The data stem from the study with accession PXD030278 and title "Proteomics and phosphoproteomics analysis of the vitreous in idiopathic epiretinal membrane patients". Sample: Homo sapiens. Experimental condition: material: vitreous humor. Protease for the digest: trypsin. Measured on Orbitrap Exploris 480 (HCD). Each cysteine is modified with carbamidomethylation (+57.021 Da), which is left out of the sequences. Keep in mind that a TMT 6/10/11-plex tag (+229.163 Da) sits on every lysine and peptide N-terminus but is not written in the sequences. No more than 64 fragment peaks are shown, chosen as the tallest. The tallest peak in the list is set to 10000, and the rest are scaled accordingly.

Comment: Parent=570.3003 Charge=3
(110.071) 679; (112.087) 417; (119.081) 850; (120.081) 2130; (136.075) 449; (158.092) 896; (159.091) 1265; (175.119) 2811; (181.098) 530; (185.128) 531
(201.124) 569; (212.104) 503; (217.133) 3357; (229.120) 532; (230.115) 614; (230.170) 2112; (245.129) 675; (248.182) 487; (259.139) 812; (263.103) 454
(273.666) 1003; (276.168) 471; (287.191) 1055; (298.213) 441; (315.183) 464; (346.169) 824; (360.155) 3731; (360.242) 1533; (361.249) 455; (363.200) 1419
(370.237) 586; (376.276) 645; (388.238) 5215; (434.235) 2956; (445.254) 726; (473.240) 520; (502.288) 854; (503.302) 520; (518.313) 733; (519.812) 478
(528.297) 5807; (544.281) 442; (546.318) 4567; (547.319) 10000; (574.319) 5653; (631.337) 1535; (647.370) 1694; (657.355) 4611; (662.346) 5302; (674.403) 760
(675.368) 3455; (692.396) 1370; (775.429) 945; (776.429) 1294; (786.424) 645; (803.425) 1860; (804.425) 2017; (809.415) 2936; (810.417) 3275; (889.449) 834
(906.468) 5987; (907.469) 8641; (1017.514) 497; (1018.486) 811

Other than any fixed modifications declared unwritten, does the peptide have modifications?
Nope.

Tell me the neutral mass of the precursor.
Neutral mass: 1707.879 Da; formula: (m/z − 1.00728) × 3.

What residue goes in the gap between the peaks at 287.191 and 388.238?
The distance between the peaks is 101.047, which fits the residue mass of threonine (T), 101.048.

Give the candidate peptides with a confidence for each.
1. GTWTQPFDLASTR (99%)

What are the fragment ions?
Imm-R-NH3 at 112.087, Imm-F at 120.081, y1-NH3 at 158.092, Imm-W at 159.091, y1 at 175.119, internal-LA at 185.128, internal-DL-CO at 201.124, internal-TQ-H2O at 212.104, internal-PF-CO at 217.133, internal-DL at 229.120, internal-TQ at 230.115, tag ion at 230.170, internal-PF at 245.129, y2-NH3 at 259.139, internal-FD at 263.103, y2 at 276.168, b1 at 287.191, y3-NH3 at 346.169, internal-PFD at 360.155, a2 at 360.242, y3 at 363.200, b2 at 388.238, y4 at 434.235, internal-PFDL at 473.240, a3 at 546.318, y5 at 547.319, b3 at 574.319, a4 at 647.370, b4-H2O at 657.355, y6 at 662.346, b4 at 675.368, a5 at 775.429, b5 at 803.425, y7 at 809.415, y8-NH3 at 889.449, y8 at 906.468

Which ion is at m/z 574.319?
m/z 574.319 is labelled b3, which refers to the first 3 residues (GTW), charge 1+.